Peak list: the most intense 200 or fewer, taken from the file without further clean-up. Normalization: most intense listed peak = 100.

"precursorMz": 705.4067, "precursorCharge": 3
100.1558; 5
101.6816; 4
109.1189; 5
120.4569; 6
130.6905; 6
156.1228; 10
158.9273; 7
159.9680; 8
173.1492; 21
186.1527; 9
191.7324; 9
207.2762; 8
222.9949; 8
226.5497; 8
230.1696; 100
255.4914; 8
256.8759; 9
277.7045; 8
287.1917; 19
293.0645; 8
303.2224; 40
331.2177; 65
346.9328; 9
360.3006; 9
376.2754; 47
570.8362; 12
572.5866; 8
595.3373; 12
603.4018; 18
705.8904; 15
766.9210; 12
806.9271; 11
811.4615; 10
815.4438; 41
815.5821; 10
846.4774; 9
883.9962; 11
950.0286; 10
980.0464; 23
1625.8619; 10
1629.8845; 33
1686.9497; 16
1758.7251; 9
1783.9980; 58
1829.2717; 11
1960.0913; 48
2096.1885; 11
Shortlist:
1. (+229.16)-TPPK(+229.16)EEQNENLK(+229.16), confident
Modifications: a TMT 6/10/11-plex tag on the N-terminus, a TMT 6/10/11-plex tag on K4 and a TMT 6/10/11-plex tag on K12 | Molecular formula: C84[13C]12H159N20[15N]3O29 | Monoisotopic mass: 2113.1988 Da | Precursor mass error: -0.2 ppm | Matched intensity: 47% | Backbone bonds with an ion: 6 of 11 | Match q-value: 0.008 | Observed mass: 2113.198 Da
Matched peaks:
| m/z | ion |
|---|---|
| 376.28 | y1 |
| 603.40 | y3 |
| 1686.95 | y10 |
| 1784.00 | y11 |
| 595.34 | y11^3 |
| 331.22 | b1 |
| 570.84 | b6^2 |
| 1625.86 | b10 |
| 884.00 | y11-17^2 |
| 303.22 | a1 |
| 230.17 | tag ion |

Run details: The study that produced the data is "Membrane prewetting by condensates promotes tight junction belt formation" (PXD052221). The material is from Canis lupus familiaris. Conditions of this sample: strain: MDCK-II. Proteins were digested with trypsin. The instrument used was Orbitrap Fusion Lumos.